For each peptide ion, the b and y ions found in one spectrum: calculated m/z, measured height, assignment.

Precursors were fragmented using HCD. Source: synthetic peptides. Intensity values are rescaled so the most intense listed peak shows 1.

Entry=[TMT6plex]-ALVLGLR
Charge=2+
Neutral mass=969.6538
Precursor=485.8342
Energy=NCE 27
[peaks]
175.119/1.00 <y1>, 288.203/0.03 <y2>, 301.207/0.23 <b1>, 345.224/0.05 <y3>
414.291/0.19 <b2>, 458.309/0.07 <y4>, 513.360/0.31 <b3>, 557.377/0.06 <y5>
626.444/0.23 <b4>, 670.461/0.11 <y6>, 683.465/0.40 <b5>, 796.549/0.25 <b6>

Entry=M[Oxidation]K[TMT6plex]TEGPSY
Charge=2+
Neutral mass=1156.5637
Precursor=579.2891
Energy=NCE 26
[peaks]
182.081/0.08 <y1>, 269.113/0.13 <y2>, 366.166/0.70 <y3>, 396.710/0.17 <b5^2+>
423.187/0.59 <y4>, 445.236/0.19 <b6^2+>, 488.752/0.53 <b7^2+>, 505.301/0.31 <b2>
552.230/0.11 <y5>, 606.348/0.22 <b3>, 653.278/0.12 <y6>, 735.391/0.90 <b4>
792.412/1.00 <b5>, 976.497/0.09 <b7>

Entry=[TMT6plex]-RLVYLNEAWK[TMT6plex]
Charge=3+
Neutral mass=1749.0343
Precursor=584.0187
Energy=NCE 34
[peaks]
193.639/0.02 <b1^2+>, 250.181/0.02 <b2^2+>, 281.681/0.07 <y2^2+>, 299.716/0.05 <b3^2+>
317.200/0.01 <y3^2+>, 376.276/0.61 <y1>, 381.247/0.15 <b4^2+>, 386.271/0.03 <b1>
437.789/0.20 <b5^2+>, 494.811/0.36 <b6^2+>, 559.332/1.00 <b7^2+>, 562.355/0.98 <y2>
594.851/0.64 <b8^2+>, 598.424/0.05 <b3>, 633.392/0.47 <y3>, 687.890/0.06 <b9^2+>
761.487/0.07 <b4>, 762.435/0.13 <y4>, 874.571/0.06 <b5>, 876.478/0.09 <y5>
988.614/0.04 <b6>, 1117.657/0.05 <b7>, 1188.694/0.05 <b8>

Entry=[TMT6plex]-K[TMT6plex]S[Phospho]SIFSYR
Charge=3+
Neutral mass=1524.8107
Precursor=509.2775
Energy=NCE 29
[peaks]
175.119/0.56 <y1>, 294.218/0.49 <b1^2+>, 377.717/1.00 <b2^2+>, 421.233/0.30 <b3^2+>
425.214/0.13 <y3>, 477.775/0.46 <b4^2+>, 551.309/0.33 <b5^2+>, 572.283/0.47 <y4>
594.825/0.15 <b6^2+>, 676.357/0.17 <b7^2+>, 685.367/0.63 <y5>, 772.399/0.78 <y6>
939.397/0.06 <y7>

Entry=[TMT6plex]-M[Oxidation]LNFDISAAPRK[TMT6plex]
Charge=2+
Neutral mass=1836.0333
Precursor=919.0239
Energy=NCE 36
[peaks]
376.276/0.58 <y1>, 377.206/0.21 <b1>, 486.314/0.42 <y7^2+>, 604.333/0.04 <b3>
629.430/0.21 <y3>, 700.467/0.12 <y4>, 730.925/0.08 <y11^2+>, 771.504/0.17 <y5>
858.536/0.25 <y6>, 866.428/0.12 <b5>, 971.620/1.00 <y7>, 1086.647/0.25 <y8>
1233.715/0.21 <y9>, 1347.758/0.29 <y10>, 1460.842/0.25 <y11>

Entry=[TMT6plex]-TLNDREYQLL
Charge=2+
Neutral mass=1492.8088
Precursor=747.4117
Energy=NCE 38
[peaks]
132.102/0.10 <y1>, 245.186/0.17 <y2>, 331.218/0.36 <b1>, 373.245/0.03 <y3>
415.240/0.22 <b5^2+>, 444.302/0.21 <b2>, 479.761/0.21 <b6^2+>, 558.345/0.21 <b3>
561.293/0.18 <b7^2+>, 625.322/1.00 <b8^2+>, 673.372/0.55 <b4>, 681.864/0.36 <b9^2+>
821.452/0.53 <y6>, 829.473/0.02 <b5>, 936.479/0.07 <y7>, 958.516/0.02 <b6>
1050.521/0.15 <y8>, 1121.579/0.06 <b7>, 1163.605/0.19 <y9>, 1249.637/0.06 <b8>

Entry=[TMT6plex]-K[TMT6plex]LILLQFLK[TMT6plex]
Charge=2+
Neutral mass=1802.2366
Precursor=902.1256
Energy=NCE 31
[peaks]
376.276/1.00 <y1>, 489.360/0.28 <y2>, 584.415/0.23 <b6^2+>, 587.428/0.57 <b1>
636.428/0.26 <y3>, 657.949/0.22 <b7^2+>, 700.512/0.40 <b2>, 764.487/0.28 <y4>
813.596/0.39 <b3>, 877.571/0.26 <y5>, 926.680/0.32 <b4>, 990.655/0.46 <y6>
1039.764/0.25 <b5>, 1103.739/0.31 <y7>, 1167.823/0.37 <b6>, 1216.823/0.50 <y8>
1314.891/0.31 <b7>, 1427.975/0.43 <b8>

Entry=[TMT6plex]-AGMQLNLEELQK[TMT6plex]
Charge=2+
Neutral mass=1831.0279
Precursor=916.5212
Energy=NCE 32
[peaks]
301.207/0.54 <b1>, 358.229/0.34 <b2>, 376.276/1.00 <y1>, 489.269/0.55 <b3>
504.334/0.66 <y2>, 617.328/0.79 <b4>, 617.418/0.52 <y3>, 730.412/0.51 <b5>
746.461/0.51 <y4>, 844.455/0.55 <b6>, 875.504/0.44 <y5>, 957.539/0.34 <b7>
988.588/0.28 <y6>, 1086.582/0.41 <b8>, 1102.631/0.44 <y7>, 1328.708/0.23 <b10>
1343.773/0.15 <y9>, 1456.767/0.19 <b11>, 1474.814/0.13 <y10>, 1531.835/0.17 <y11>

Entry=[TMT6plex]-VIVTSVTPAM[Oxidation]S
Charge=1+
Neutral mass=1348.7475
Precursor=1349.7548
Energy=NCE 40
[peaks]
253.085/0.05 <y2>, 324.122/0.02 <y3>, 329.239/1.00 <b1>, 421.175/0.04 <y4>
442.323/0.82 <b2>, 541.391/0.45 <b3>, 642.439/0.30 <b4>, 729.471/0.22 <b5>
828.539/0.04 <b6>, 929.587/0.02 <b7>

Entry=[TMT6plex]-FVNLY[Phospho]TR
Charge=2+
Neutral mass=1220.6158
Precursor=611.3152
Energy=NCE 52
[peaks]
175.119/0.80 <y1>, 276.167/0.18 <y2>, 377.239/1.00 <b1>, 476.307/0.62 <b2>
519.196/0.08 <y3>, 590.350/0.79 <b3>, 632.280/0.07 <y4>, 703.434/0.07 <b4>
746.323/0.03 <y5>, 845.392/0.03 <y6>

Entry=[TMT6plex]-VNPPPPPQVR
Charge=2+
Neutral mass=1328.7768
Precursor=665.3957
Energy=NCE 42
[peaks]
175.119/0.31 <y1>, 274.187/0.03 <y2>, 298.679/0.05 <y5^2+>, 329.239/0.49 <b1>
347.206/0.07 <y6^2+>, 395.732/0.04 <y7^2+>, 443.282/1.00 <b2>, 499.299/0.08 <y4>
540.334/0.17 <b3>, 596.352/0.19 <y5>, 637.387/0.03 <b4>, 693.404/0.40 <y6>
734.440/0.02 <b5>, 790.457/0.37 <y7>, 887.510/0.57 <y8>, 1001.553/0.28 <y9>